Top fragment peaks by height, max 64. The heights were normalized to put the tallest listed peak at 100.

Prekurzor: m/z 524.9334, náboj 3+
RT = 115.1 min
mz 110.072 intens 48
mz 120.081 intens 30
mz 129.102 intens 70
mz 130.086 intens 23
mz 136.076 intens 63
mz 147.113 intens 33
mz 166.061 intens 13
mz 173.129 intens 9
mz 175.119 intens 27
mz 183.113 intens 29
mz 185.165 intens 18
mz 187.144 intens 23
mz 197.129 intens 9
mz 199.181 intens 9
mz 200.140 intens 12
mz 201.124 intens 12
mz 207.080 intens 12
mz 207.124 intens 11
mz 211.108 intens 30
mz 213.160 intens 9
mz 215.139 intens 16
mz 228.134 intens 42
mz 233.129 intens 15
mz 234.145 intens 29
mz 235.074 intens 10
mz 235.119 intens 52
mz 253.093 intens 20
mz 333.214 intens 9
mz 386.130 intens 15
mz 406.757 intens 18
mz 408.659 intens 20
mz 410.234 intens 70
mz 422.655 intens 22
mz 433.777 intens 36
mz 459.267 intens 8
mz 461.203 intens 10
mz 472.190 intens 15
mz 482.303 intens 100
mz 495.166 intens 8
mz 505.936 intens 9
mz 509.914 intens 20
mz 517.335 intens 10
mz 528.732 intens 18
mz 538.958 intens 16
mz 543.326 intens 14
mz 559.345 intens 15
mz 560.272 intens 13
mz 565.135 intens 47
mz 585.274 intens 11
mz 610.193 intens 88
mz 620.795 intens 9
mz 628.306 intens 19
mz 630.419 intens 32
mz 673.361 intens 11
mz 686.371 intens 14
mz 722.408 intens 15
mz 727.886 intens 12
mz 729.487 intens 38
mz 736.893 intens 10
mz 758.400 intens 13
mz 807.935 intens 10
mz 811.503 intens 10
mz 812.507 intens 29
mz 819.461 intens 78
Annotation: y1 +K (147.113); y2 +S (234.145); y3 +V (333.214); y5 +LA (517.335); y6 +L (630.419); y7 +V (729.487); y8++ +H (433.777); y9++ +P (482.303); b3 +C(+125.05)EH (495.166); b4 +D (610.193); b6++ +PH (422.655); b7++ +V (472.190); b8++ +L (528.732); b9++ +L (585.274); b10++ +A (620.795); y1-H2O (129.102); y1-NH3 (130.086); imm(H) (110.072)
Call: C(+125.05)EHDPHVLLAVSK
How sure: high, 99%
Molecular formula: C69H109N19O21S; Theoretical neutral mass: 1571.7766 Da; Intensity explained: 38%; Bonds covered: 10 of 12; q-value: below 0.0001; Protein match: Pre-mRNA-processing factor 6 (Prp6, Q9VVU6); Location: 827-839; Species: Drosophila melanogaster

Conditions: Organism of origin: Drosophila melanogaster. Recorded for this sample: strain: S2R+; material: cells; genotype: control knockdown (lacZ dsRNA). Enzyme used for proteolysis: trypsin. The instrument in this experiment was Q Exactive Plus; ions were fragmented by HCD.